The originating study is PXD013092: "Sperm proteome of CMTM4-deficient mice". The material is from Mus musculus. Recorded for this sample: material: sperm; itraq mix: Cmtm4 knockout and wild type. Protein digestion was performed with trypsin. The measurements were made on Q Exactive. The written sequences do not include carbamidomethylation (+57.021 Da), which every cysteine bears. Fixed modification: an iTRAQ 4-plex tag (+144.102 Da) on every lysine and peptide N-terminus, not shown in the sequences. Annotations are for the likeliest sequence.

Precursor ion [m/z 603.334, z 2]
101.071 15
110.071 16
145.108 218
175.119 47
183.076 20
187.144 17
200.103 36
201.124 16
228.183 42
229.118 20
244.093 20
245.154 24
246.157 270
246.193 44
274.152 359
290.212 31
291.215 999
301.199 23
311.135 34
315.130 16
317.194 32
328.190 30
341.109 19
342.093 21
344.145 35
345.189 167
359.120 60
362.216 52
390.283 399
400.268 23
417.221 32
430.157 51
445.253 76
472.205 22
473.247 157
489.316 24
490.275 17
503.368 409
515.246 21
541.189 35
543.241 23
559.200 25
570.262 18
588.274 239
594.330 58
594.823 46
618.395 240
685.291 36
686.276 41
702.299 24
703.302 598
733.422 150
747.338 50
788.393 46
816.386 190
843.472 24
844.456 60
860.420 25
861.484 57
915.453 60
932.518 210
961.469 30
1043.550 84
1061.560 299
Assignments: 291.215 is y1+ | 390.283 is y2+ | 503.368 is y3+ | 618.395 is y4+ | 733.422 is y5+ | 861.484 is y6+ | 932.518 is y7+ | 274.152 is b1+ | 345.189 is b2+ | 473.247 is b3+ | 588.274 is b4+ | 703.302 is b5+ | 816.386 is b6+ | 915.453 is b7+ | 843.472 is y6-H2O+ | 844.456 is y6-NH3+ | 570.262 is b4-H2O+ | 685.291 is b5-H2O+ | 686.276 is b5-NH3+ | 246.157 is a1+ | 317.194 is a2+ | 445.253 is a3+ | 788.393 is a6+ | 594.330 is p-H2O++ | 594.823 is p-NH3++ | 200.103 is internal-AQ | 201.124 is internal-DL-CO | 229.118 is internal-DL | 244.093 is internal-QD | 315.130 is internal-AQD | 344.145 is internal-DDL | 359.120 is internal-QDD | 430.157 is internal-AQDD | 472.205 is internal-QDDL | 101.071 is imm Q | 145.108 is whole tag
Proposed sequence: EAQDDLVK (99%)
Modifications: only the fixed ones
Formula: C46[13C]6H88N12[15N]2O18
Calculated monoisotopic mass: 1204.6543 Da
Explained intensity: 83%
Backbone bonds with an ion: 7 of 7
Precursor neutral mass: 1204.653 Da
Residues whose order the peaks leave open: none